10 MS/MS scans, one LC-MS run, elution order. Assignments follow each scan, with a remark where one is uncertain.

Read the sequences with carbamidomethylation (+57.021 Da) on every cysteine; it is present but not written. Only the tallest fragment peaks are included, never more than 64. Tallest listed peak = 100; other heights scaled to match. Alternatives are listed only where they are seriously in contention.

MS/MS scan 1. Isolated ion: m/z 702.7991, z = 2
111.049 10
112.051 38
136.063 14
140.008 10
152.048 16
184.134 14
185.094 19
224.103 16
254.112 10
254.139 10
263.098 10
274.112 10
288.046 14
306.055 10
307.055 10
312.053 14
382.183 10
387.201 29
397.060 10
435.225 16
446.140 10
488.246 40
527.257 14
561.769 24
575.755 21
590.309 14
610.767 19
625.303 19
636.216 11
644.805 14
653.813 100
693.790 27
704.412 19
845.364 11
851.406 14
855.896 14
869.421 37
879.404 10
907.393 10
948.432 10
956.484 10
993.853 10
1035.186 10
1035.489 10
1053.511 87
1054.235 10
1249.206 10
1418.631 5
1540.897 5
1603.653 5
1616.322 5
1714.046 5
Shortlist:
- SPS(ph)PSPFHTPDR (prob. 99%)
Modified residues: phosphorylation on S3; Calculated monoisotopic mass: 1403.5871 Da; Error: -2.5 ppm; Explained intensity: 52%
Assignments:
  387.201 y3
  488.246 y4
  625.303 y5
  869.421 y7
  435.225 y7++
  1053.511 y9
  527.257 y9++
  610.767 y10++
  185.094 b2
  851.406 y7-H2O
  1035.489 y9-H2O
  561.769 y10-H3PO4++
  254.112 b3-H3PO4
  653.813 p-H3PO4++
  693.790 p-H2O++

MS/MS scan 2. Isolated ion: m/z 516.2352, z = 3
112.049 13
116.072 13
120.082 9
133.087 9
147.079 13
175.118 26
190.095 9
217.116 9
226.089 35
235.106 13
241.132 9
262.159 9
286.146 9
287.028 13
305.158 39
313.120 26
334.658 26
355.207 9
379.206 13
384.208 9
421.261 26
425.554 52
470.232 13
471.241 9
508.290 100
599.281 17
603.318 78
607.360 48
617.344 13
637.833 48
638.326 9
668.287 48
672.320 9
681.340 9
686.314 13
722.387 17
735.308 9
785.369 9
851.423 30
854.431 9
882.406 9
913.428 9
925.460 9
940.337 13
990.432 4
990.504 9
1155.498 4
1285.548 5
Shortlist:
- SSS(ph)PTREDVSVFR (prob. 98%)
Modified residues: phosphorylation on S3; Calculated monoisotopic mass: 1545.6825 Da; Error: +0.9 ppm; Explained intensity: 53%
Assignments:
  175.118 y1
  421.261 y3
  508.290 y4
  607.360 y5
  722.387 y6
  851.423 y7
  603.318 y10++
  940.337 b8
  305.158 y2-NH3
  990.504 y8-NH3
  637.833 y11-H3PO4++
  681.340 y12-H3PO4++
  147.079 a2
  355.207 int(PTR)
  599.281 int(PTRED)
  120.082 imm(F)

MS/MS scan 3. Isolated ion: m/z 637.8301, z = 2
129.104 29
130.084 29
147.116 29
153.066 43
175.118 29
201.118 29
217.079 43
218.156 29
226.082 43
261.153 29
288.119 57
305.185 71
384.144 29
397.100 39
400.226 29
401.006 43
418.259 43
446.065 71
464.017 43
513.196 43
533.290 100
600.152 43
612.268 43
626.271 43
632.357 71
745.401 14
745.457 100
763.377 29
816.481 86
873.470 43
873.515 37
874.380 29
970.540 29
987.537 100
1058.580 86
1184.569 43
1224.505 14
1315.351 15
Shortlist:
- TDANGALVDISAK (prob. 99%)
Modified residues: none; Calculated monoisotopic mass: 1273.6514 Da; Error: -4.5 ppm; Explained intensity: 58%
Assignments:
  305.185 y3
  418.259 y4
  533.290 y5
  632.357 y6
  745.457 y7
  816.481 y8
  873.515 y9
  987.537 y10
  1058.580 y11
  217.079 b2
  288.119 b3
  130.084 y1-NH3
  400.226 y8-NH3++
  970.540 y10-NH3
  384.144 b4-H2O
  513.196 b6-NH3
  626.271 b7-NH3

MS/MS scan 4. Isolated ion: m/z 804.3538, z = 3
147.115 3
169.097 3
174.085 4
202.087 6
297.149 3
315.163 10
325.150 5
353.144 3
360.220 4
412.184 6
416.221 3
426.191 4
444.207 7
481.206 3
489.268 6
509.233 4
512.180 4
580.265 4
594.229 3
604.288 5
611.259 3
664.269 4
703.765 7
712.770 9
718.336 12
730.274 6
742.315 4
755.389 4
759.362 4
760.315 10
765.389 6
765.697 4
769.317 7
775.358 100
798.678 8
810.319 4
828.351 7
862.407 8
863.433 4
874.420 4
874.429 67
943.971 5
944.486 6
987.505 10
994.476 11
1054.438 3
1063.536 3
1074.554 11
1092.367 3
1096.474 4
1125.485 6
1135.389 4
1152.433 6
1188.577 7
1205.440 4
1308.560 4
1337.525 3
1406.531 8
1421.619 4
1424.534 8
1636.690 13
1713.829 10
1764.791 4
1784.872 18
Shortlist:
- NSLESGNGS(ph)PEANSLVGNDENVK (prob. 90%)
- NSLES(ph)GNGSPEANSLVGNDENVK (prob. 10%)
The fragments leave the site open.
Modified residues: phosphorylation on S9; Calculated monoisotopic mass: 2410.0286 Da; Error: +4.6 ppm; Explained intensity: 62%
Assignments for the first candidate:
  147.115 y1
  360.220 y3
  489.268 y4
  604.288 y5
  718.336 y6
  775.358 y7
  874.429 y8
  987.505 y9
  1074.554 y10
  1188.577 y11
  315.163 b3
  444.207 b4
  1152.433 b11
  1337.525 b13
  1424.534 b14
  1636.690 b16
  1096.474 y21-H2O++
  426.191 b4-H2O
  828.351 b9-H3PO4
  1054.438 b11-H3PO4
  1135.389 b11-NH3
  1125.485 b12-H3PO4
  1205.440 b12-H2O
  1406.531 b14-H2O
  174.085 a2
  798.678 p-NH3+++
  412.184 int(PEAN)

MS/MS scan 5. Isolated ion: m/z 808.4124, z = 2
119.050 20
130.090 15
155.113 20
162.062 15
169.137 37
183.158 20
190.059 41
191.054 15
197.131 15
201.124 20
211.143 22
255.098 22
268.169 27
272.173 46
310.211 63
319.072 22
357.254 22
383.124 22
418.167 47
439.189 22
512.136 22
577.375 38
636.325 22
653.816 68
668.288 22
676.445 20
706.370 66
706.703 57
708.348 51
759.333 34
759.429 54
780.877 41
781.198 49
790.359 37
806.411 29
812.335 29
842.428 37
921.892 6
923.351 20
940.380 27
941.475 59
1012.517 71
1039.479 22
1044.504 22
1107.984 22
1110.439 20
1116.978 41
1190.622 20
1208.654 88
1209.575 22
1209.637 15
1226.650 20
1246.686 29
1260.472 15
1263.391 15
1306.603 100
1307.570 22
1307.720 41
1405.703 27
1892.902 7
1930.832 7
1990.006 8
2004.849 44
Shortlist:
- LPVPVAVQAQSSS(ph)PR (prob. 80%)
- LPVPVAVQAQS(ph)SSPR (prob. 10%)
- LPVPVAVQAQSS(ph)SPR (prob. 5%)
The fragments leave the site open.
Assignments for the first candidate:
  272.173 y2
  812.335 y7
  940.380 y8
  1039.479 y9
  1209.575 y11
  1306.603 y12
  653.816 y12++
  1405.703 y13
  211.143 b2
  310.211 b3
  577.375 b6
  676.445 b7
  842.428 y8-H3PO4
  923.351 y8-NH3
  941.475 y9-H3PO4
  1012.517 y10-H3PO4
  1208.654 y12-H3PO4
  1307.720 y13-H3PO4
  1246.686 b13-H3PO4
  759.429 p-H3PO4++
  197.131 int(PV)
  268.169 int(PVA)

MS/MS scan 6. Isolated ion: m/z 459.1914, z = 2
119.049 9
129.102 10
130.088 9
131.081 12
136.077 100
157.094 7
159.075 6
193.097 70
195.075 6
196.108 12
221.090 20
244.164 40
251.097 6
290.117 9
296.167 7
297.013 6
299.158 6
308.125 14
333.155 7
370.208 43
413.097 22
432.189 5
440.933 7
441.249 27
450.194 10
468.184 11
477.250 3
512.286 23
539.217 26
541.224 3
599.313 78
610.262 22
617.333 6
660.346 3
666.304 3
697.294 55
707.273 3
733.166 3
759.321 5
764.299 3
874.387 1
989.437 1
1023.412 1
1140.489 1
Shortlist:
- GYSAAGS(ph)PK (prob. 99%)
Modified residues: phosphorylation on S7; Calculated monoisotopic mass: 916.3692 Da; Error: -1.0 ppm; Explained intensity: 81%
Assignments:
  244.164 y2
  468.184 y4
  539.217 y5
  610.262 y6
  697.294 y7
  221.090 b2
  308.125 b3
  450.194 b5
  129.102 y1-H2O
  130.088 y1-NH3
  370.208 y4-H3PO4
  441.249 y5-H3PO4
  512.286 y6-H3PO4
  599.313 y7-H3PO4
  290.117 b3-H2O
  432.189 b5-H2O
  193.097 a2
  131.081 int(SA-CO)
  159.075 int(SA)
  136.077 imm(Y)

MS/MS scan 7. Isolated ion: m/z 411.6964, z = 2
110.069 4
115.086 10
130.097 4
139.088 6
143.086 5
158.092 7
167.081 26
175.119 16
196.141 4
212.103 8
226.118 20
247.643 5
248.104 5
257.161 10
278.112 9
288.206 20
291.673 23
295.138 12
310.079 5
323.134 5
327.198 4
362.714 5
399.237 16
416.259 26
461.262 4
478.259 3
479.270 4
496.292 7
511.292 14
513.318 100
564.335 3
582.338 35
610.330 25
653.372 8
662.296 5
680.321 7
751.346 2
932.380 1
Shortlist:
- AAS(ph)PQIR (prob. 99%)
Modified residues: phosphorylation on S3; Calculated monoisotopic mass: 821.3797 Da; Error: -1.7 ppm; Explained intensity: 70%
Assignments:
  175.119 y1
  288.206 y2
  416.259 y3
  513.318 y4
  257.161 y4++
  680.321 y5
  751.346 y6
  310.079 b3
  158.092 y1-NH3
  399.237 y3-NH3
  496.292 y4-NH3
  582.338 y5-H3PO4
  662.296 y5-H2O
  291.673 y5-H3PO4++
  653.372 y6-H3PO4
  212.103 b3-H3PO4
  115.086 a2
  362.714 p-H3PO4++
  226.118 int(PQ)

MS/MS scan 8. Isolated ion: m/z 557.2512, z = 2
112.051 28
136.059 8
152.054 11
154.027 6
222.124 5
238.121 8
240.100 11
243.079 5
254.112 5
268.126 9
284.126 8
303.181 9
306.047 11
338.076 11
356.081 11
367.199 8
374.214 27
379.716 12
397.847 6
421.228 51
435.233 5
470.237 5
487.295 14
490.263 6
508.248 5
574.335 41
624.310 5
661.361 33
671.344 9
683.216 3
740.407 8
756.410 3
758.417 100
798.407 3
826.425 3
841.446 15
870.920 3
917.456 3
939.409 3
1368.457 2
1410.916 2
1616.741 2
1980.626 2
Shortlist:
- SST(ph)PSSLAQR (prob. 95%)
Modified residues: phosphorylation on T3; Calculated monoisotopic mass: 1112.4863 Da; Error: +1.4 ppm; Explained intensity: 64%
Assignments:
  303.181 y2
  374.214 y3
  487.295 y4
  574.335 y5
  661.361 y6
  758.417 y7
  379.716 y7++
  356.081 b3
  740.407 y7-H2O
  841.446 y8-H3PO4
  421.228 y8-H3PO4++
  338.076 b3-H2O

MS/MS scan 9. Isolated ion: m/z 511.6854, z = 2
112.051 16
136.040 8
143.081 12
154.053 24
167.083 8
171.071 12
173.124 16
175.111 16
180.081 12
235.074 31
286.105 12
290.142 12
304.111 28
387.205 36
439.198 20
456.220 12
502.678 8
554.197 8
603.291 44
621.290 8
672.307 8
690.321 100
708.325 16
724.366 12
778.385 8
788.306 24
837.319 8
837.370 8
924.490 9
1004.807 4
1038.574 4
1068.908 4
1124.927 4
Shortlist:
- SM(ox)SFS(ph)PDR (prob. 99%)
Modified residues: oxidation on M2 and phosphorylation on S5; Calculated monoisotopic mass: 1021.3576 Da; Error: -1.3 ppm; Explained intensity: 51%
Assignments:
  290.142 y2
  387.205 y3
  554.197 y4
  788.306 y6
  235.074 b2
  456.220 y4-H3PO4
  603.291 y5-H3PO4
  690.321 y6-H3PO4
  837.370 y7-H3PO4
  502.678 p-H2O++

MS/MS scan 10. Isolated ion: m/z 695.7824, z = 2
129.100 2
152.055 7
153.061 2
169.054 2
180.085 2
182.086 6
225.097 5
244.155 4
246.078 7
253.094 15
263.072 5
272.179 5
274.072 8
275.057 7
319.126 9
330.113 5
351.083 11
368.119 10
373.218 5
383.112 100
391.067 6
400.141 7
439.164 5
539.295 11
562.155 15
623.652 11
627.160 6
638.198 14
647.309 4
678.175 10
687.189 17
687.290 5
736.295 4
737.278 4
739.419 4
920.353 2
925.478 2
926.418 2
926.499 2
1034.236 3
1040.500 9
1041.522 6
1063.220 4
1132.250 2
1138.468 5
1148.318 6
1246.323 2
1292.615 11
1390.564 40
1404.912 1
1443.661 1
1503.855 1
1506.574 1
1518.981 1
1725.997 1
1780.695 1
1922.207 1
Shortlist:
- DHDADSLPS(ph)PTR (prob. 90%)
- DHDADS(ph)LPSPTR (prob. 10%)
The fragments leave the site open.
Modified residues: phosphorylation on S9; Calculated monoisotopic mass: 1389.5562 Da; Error: -4.3 ppm; Explained intensity: 25%
Assignments for the first candidate:
  373.218 y3
  1138.468 y10
  253.094 b2
  368.119 b3
  439.164 b4
  539.295 y5-H3PO4
  739.419 y7-H3PO4
  925.478 y9-H3PO4
  1040.500 y10-H3PO4
  736.295 b7-H2O
  225.097 a2
  1390.564 p

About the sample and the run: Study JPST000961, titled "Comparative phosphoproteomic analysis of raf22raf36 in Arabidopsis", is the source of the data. The material is from Arabidopsis thaliana. The study examines how the Raf-like kinases Raf36 and Raf22, which act downstream of SnRK2 kinases, shape abscisic acid (ABA) signalling in Arabidopsis. Phosphoproteomes of wild-type and raf22raf36-1 double mutant plants were compared to find proteins phosphorylated downstream of these kinases. The sample was digested using trypsin. Measurements were performed with TripleTOF 5600 as the instrument.